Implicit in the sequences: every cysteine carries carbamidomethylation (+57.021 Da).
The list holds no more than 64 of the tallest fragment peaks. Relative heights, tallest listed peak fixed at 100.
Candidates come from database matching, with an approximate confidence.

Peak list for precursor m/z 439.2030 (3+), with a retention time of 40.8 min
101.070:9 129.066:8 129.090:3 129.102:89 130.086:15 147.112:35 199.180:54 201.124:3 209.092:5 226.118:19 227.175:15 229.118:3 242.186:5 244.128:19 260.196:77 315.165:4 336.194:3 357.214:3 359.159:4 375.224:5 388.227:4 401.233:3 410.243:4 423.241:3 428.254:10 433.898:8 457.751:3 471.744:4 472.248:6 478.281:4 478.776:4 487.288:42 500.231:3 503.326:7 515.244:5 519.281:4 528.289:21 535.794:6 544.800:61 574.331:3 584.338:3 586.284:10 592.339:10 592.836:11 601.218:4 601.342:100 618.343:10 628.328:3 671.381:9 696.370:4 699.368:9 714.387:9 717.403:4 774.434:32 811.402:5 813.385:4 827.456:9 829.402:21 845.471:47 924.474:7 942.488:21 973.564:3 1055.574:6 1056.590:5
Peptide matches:
- GASTWEDHGDLK (prob. 99%)
Molecular formula: C56H82N16O21
Calculated mass: 1314.5840 Da
Share of listed intensity explained: 27%
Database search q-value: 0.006
From protein: TonB-dependent receptor (DWX27_15830, A0A3E4KZL2)
Ion assignments:
- y1, 147.11
- y2, 260.20
- y3, 375.22
- y8^2, 500.23
- b2, 129.07
- y1-H2O, 129.10
- y1-NH3, 130.09
- y2-H2O, 242.19
- y3-H2O, 357.21
- a2, 101.07
Likely co-fragmented peptide: ILDKAGVDKDLK/3 at m/z 438.93, with b2 227.18, y5 618.34, y7 774.43, y8 845.47, y9 973.56, b10 1055.57

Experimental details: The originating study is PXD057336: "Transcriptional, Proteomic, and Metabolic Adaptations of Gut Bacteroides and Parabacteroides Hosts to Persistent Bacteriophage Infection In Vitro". The peptides result from digestion with trypsin. The measurements used Orbitrap Exploris 480 as the mass spectrometer and HCD for fragmentation.